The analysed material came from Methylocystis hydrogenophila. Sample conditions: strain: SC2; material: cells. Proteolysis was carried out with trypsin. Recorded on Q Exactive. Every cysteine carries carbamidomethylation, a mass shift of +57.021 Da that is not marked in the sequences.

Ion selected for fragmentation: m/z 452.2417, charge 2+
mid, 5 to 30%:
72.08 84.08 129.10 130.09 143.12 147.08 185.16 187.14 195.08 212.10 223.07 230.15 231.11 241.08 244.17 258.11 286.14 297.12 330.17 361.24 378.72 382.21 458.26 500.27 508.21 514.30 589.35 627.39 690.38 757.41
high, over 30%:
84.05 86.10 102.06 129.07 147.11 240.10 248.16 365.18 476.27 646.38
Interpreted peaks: 147.11 (y(1)+), 248.16 (y(2)+), 361.24 (y(3)+), 476.27 (y(4)+), 589.35 (y(5)+), 646.38 (y(6)+), 258.11 (b(2)+), 129.10 (y(1)-H2O+), 130.09 (y(1)-NH3+), 230.15 (y(2)-H2O+), 458.26 (y(4)-H2O+), 757.41 (y(7)-NH3+), 378.72 (y(7)-H2O++), 240.10 (b(2)-H2O+), 241.08 (b(2)-NH3+), 297.12 (b(3)-H2O+), 102.06 (a(1)+), 286.14 (internal GID), 330.17 (internal DLT), 84.05 (imm(E-H2O)), 84.08 (imm(K-NH3)), 86.10 (imm(L/I))
Putative peptide: EQGIDLTK
Match confidence: 0.99
Could also be: n/a
Modifications: none | Molecular formula: C38H66N10O15 | Theoretical neutral mass: 902.4709 Da | Share of listed intensity explained: 69% | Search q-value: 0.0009